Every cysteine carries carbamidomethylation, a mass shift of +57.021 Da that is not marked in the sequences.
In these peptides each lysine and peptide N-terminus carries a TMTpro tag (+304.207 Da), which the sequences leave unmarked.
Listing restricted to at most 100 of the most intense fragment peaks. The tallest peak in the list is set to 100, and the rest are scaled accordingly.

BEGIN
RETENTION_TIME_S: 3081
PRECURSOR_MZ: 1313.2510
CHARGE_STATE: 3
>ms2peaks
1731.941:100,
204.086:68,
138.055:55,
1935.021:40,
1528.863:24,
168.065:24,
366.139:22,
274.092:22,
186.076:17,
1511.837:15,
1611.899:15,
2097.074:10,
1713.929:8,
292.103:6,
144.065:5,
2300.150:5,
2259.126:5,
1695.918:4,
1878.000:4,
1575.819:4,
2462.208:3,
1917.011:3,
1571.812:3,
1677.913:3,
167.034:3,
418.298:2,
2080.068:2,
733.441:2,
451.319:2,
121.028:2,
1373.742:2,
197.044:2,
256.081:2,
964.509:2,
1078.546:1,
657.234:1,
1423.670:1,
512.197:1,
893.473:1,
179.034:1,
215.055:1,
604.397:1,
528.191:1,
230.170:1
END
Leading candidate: LSVECANK, glycosylated (about 2409 Da of glycan, composition uncertain)
Conf.: 0.90
Measured neutral mass: 3936.731 Da
Annotation: ox HexNAc fragment 138.055; ox HexNAc fragment 144.065; ox HexNAc-2H2O 168.065; ox HexNAc-H2O 186.076; ox HexNAc 204.086; ox NeuAc-H2O 274.092; ox NeuAc 292.103; ox HexHexNAc 366.139; b1 418.298; y1 451.319; ox HexHexNAcFuc 512.197; ox Hex2HexNAc 528.191; b3 604.397; ox HexHexNAcNeuAc 657.234; b4 733.441; b5 893.473; b6 964.509; b7 1078.546; Y0 1528.863; Y1 1731.941; Y1+Fuc 1878.000; Y2 1935.021; Y3 2097.074; Y4 2259.126

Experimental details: Source species: Rattus norvegicus. Experimental condition: material: hippocampus; time: young adult (8 weeks old at start); tmt mix: ethanol gavage and water gavage rats; fraction: 24. The proteins underwent trypsin digestion. The instrument used was Q Exactive HF.